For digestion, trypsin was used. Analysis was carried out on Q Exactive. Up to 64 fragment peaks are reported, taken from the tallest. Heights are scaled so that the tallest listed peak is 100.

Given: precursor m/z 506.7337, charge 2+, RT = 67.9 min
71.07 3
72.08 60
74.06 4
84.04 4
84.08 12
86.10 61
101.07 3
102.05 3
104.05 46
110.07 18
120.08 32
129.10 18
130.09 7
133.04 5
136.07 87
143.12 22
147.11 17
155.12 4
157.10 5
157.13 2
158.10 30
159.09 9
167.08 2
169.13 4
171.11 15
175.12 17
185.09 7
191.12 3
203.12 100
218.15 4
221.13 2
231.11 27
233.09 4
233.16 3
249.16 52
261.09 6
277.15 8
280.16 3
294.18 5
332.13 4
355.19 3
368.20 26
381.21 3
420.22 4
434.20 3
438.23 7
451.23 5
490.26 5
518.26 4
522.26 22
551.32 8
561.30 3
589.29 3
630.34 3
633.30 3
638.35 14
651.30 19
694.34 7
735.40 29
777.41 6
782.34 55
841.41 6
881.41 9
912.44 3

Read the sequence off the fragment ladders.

Given a precursor m/z of 506.7337 and a charge of 2+, the neutral mass equals 1011.453 Da.

y ladder as read from the C-terminus, with water plus a proton (19.018) as the base:
y1 175.12: +156.10 = R
y3 451.23: +276.11 = a mass that would fit E + F
y4 522.26: +71.03 = A
y5 651.30: +129.04 = E
y6 782.34: +131.04 = M
y7 881.41: +99.07 = V
Last y ion to whole peptide (MH+): 131.05 = M

From these steps alone: MVMEA[276.11]R.

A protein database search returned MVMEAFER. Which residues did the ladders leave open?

FE accounts for the 276.11 gap (calc. 276.111).
Calculated mass 1011.452 Da; observed 1011.453 Da.

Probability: 99%
Assignments: 72.08 immonium V; 84.04 immonium E-H2O; 102.05 immonium E; 104.05 immonium M; 120.08 immonium F; 175.12 y1; 203.12 a2; 231.11 b2; 233.09 int(ME-CO); 261.09 int(ME); 332.13 int(MEA); 434.20 y3-NH3; 451.23 y3; 522.26 y4; 633.30 y5-H2O; 651.30 y5; 782.34 y6; 881.41 y7
Further peaks fit a co-eluting peptide: YLPSLGYAK/2 at m/z 506.28, with 147.11 y1; 218.15 y2; 277.15 b2; 381.21 y3; 438.23 y4; 551.32 y5; 638.35 y6; 735.40 y7